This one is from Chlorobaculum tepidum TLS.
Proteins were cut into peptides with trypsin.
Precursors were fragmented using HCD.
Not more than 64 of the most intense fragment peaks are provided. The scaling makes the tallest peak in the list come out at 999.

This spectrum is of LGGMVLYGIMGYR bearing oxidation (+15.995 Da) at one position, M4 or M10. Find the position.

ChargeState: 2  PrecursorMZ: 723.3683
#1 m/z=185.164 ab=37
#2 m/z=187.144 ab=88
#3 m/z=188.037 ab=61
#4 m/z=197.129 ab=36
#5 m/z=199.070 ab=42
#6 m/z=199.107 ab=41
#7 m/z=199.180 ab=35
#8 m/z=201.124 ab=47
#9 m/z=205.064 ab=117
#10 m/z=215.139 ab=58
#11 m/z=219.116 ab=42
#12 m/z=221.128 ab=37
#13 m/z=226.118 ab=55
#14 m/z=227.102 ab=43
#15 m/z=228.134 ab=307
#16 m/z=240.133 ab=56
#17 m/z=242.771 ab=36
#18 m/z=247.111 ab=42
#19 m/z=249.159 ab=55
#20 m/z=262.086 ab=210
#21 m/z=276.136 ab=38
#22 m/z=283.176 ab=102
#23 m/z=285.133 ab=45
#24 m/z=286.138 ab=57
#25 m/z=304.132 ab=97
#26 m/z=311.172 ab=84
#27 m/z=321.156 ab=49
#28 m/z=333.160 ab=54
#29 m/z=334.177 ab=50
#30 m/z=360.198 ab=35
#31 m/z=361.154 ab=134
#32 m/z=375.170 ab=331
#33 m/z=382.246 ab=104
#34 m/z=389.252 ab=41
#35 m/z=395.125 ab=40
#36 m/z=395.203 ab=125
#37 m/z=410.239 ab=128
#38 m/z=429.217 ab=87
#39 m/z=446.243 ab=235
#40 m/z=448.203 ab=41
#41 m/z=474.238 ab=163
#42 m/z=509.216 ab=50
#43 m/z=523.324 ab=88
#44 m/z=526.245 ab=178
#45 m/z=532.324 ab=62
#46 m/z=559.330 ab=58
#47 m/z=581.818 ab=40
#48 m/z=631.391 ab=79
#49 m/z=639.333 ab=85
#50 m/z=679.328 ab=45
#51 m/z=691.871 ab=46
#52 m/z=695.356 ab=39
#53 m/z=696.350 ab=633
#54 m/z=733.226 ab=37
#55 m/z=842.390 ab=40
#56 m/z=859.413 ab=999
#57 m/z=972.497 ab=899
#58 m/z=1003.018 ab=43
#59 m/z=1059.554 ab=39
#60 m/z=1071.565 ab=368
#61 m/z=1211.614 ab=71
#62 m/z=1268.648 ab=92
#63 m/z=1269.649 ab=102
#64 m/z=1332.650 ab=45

The ions y6+ at 696.350, y7+ at 859.413 and y8+ at 972.497 fit M4 and not M10. The modification lies on M4, hence LGGM(ox)VLYGIMGYR.

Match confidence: confident
Peak labels:
int(GM(ox)): 205.06
int(M(ox)V-CO): 219.12
b3+: 228.13
int(M(ox)V): 247.11
int(GGM(ox)): 262.09
int(GM(ox)V): 304.13
b4-CH4SO+: 311.17
y2-NH3+: 321.16
int(LYG): 334.18
int(M(ox)VL): 360.20
int(GGM(ox)V): 361.15
b4+: 375.17
y3+: 395.20
b5-CH4SO+: 410.24
a5+: 446.24
b5+: 474.24
y4-NH3+: 509.22
b6-CH4SO+: 523.32
y4+: 526.25
y5+: 639.33
y6-NH3+: 679.33
y6+: 696.35
y7-NH3+: 842.39
y7+: 859.41
y8+: 972.50
y9+: 1071.57
y12-CH4SO+: 1268.65
y12-CH4SO+ M+1: 1269.65
y12+: 1332.65